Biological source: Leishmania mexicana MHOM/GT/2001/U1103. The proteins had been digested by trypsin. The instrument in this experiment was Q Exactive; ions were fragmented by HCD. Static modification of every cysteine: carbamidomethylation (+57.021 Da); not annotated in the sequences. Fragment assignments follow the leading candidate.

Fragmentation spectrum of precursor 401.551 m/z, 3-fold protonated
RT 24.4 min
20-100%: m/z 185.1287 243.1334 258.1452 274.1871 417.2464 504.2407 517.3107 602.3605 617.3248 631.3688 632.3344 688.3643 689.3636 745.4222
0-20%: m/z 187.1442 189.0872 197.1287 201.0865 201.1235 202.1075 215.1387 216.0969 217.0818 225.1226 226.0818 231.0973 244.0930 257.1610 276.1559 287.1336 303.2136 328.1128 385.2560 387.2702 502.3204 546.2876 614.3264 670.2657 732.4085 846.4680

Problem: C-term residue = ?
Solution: Lysine (K)

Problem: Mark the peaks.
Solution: 303.21: y2, 517.31: y4, 632.33: y5, 745.42: y6, 846.47: y7, 385.26: y3-NH3, 614.33: y5-H2O, 225.12: b2-NH3

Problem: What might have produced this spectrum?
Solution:
* LQDTLDDVRK (prob. 0.99)

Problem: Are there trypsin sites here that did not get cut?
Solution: Missed cleavage count: 1; located after R9.